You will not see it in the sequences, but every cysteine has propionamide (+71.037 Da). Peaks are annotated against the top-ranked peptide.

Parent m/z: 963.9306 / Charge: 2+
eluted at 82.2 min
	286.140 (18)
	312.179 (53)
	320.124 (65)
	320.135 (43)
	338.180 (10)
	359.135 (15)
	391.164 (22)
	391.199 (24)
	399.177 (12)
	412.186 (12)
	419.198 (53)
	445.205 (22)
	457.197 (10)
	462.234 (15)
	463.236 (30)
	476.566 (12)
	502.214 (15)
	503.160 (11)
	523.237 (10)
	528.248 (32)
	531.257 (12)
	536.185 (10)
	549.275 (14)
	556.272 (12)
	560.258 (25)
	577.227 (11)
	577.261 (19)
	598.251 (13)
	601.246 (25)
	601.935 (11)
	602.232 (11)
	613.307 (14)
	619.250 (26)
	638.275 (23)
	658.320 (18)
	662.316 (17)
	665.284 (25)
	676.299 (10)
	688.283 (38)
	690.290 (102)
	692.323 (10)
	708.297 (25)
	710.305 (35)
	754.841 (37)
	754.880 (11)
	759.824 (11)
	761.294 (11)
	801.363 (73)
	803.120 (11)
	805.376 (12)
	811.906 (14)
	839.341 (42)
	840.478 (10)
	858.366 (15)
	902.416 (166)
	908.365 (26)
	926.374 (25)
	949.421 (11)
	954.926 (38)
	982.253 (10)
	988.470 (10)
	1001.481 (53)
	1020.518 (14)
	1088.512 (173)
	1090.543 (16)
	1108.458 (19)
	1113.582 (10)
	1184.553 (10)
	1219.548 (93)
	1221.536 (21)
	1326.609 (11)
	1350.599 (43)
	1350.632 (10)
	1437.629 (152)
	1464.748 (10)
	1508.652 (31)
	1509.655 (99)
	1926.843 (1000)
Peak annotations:
312.179 y(2)
601.246 y(4)
688.283 y(5)
801.363 y(6)
902.416 y(7)
1001.481 y(8)
1088.512 y(9)
1219.548 y(10)
1350.599 y(11)
1437.629 y(12)
1508.652 y(13)
754.841 y(13)++
320.124 b(3)
419.198 b(4)
577.261 b(6)
708.297 b(7)
839.341 b(8)
926.374 b(9)
1326.609 b(13)
710.305 y(12)-H2O++
690.290 b(7)-H2O
908.365 b(9)-H2O
1108.458 b(11)-H2O
391.199 a(4)
954.926 parent-H2O++
1926.843 parent
286.140 internal DVA
Likeliest peptide: GFDVASMMSVTLSCDHR
Probability: 0.99
Mods: only the fixed ones; Molecular formula: C79H127N23O27S3; Calculated mass: 1925.8434 Da; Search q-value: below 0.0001; Organism: Homo sapiens; Order not fixed by the main ion series: G1-D3, C14-D15, H16-R17

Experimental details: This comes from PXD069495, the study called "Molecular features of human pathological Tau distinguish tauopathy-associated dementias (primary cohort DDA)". The sample material stems from Homo sapiens. The sample: material: cerebral cortex; clinical group: chronic traumatic encephalopathy; extract: sarkosyl-insoluble fraction. The peptides come from proteins digested with trypsin. The peptides were measured on timsTOF Pro.